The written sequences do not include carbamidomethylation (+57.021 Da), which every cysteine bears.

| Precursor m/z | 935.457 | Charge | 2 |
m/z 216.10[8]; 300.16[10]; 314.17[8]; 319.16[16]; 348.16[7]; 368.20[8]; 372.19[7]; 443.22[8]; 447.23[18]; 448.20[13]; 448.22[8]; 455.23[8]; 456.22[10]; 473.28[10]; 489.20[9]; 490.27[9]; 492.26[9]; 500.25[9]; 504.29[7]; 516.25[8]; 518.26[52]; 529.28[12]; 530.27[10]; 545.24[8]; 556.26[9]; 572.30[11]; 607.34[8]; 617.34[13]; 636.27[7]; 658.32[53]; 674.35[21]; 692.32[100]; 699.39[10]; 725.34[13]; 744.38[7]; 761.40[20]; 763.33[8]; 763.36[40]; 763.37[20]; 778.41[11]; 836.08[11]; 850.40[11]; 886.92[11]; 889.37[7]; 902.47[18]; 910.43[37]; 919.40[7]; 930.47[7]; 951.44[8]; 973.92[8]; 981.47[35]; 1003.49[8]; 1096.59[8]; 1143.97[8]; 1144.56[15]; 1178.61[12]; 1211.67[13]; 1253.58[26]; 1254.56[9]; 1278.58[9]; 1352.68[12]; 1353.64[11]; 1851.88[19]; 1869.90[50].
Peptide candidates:
#1 VAFEAVGSQAFAPFEDGK (99%)
Mods: none; Elemental formula: C86H124N20O27; Calculated mass: 1868.8945 Da; Intensity explained: 49%; Cleavages seen: 11 of 17; Protein match: DNA transformation protein tfoX (tfoX, A0A0H3C591); Taxon: Caulobacter vibrioides
Peak assignments: int SQ at 216.10, y3 at 319.16, int AFE at 348.16, int VGSQ at 372.19, b4 at 447.23, y4 at 448.20, int PFED at 489.20, b5-H2O at 500.25, b5 at 518.26, b6 at 617.34, b7 at 674.35, y6 at 692.32, y7 at 763.36, y16(2+) at 850.40, y8 at 910.43, y9 at 981.47, b12 at 1178.61, y12 at 1253.58, prec at 1869.90
Likely also present: LAESAWPVIAESAAAVQR (2+), giving b3 at 314.17, y4 at 473.28, b6 at 658.32, y9 at 902.47, y12 at 1211.67

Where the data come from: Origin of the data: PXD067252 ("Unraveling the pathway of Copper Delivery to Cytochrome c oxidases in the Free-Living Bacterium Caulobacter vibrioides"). The sample analysed here came from Caulobacter vibrioides NA1000. Recorded for this sample: strain: NA1000; material: whole cells. The digest was prepared with trypsin. The mass spectrometer was timsTOF Pro.